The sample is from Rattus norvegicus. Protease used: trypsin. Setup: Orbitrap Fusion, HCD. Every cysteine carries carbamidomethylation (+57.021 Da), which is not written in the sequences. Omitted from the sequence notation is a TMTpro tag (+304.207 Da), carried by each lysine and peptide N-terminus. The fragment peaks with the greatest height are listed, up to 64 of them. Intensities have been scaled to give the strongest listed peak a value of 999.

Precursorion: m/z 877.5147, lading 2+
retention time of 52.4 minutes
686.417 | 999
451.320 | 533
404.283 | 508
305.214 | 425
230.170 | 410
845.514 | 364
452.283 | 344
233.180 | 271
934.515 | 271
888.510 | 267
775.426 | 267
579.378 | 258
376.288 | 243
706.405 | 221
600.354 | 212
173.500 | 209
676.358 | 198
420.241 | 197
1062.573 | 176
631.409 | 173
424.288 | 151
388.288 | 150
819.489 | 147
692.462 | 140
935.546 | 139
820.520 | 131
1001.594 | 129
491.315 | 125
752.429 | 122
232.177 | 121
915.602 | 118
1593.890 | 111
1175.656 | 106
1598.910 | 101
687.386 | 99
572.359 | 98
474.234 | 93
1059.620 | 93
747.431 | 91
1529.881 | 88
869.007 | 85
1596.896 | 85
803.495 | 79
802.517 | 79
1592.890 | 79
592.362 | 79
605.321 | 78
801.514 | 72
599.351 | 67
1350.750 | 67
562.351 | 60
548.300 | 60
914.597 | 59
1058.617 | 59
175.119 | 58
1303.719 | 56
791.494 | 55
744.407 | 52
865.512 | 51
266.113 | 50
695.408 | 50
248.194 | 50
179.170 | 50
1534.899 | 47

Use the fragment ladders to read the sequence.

The precursor's neutral mass is 1753.015 Da, given m/z 877.5147 and charge 2+.

We read the y series from the C-terminus, starting from water plus a proton (19.018):
y1 451.320: +432.302 = K(+304.21)
y2 579.378: +128.058 = Q
y3 692.462: +113.084 = L/I
y4 820.520: +128.058 = Q
y5 935.546: +115.026 = D
y(n) 1350.750: +415.204 = residues left unassigned
Step from the last y ion to MH+: 403.27 = V with the terminal +304.21

b-ion series, N-terminus onward, starting at 1.007 (a proton):
b1 404.283: +403.276 = V with the terminal +304.21
b2 491.315: +87.032 = S
b3 592.362: +101.047 = T
b4 706.405: +114.043 = N
b5 819.489: +113.084 = L/I
b6 934.515: +115.026 = D
b7 1062.573: +128.058 = Q
b8 1175.656: +113.083 = L/I
b9 1303.719: +128.063 = Q
Step from the last b ion to MH+ less water: 432.29 = K(+304.21)

The spectrum matches VSTNIDQLQK, whose calculated mass is 1753.023 Da. The masses do not tell L from I, so that choice is not read from the ladders.

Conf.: 99%
Annotated peaks:
y1 451.32
b1 404.28
whole tag 305.21
b6 934.52
y2 579.38
a1 376.29
b4 706.41
b7 1062.57
b5 819.49
y3 692.46
y5 935.55
y4 820.52
b2 491.32
b8 1175.66
p-NH3++ 869.01
y4-NH3 803.50
b3 592.36
y9 1350.75
y2-NH3 562.35
b9 1303.72
a5 791.49
Another precursor seems to contribute: DQGAVLLGPM(ox)K (2+), giving b2 548.30, b3 605.32, b4 676.36, y3 695.41, y4 752.43, b5 775.43, y5 865.51, b6 888.51, b7 1001.59, b8 1058.62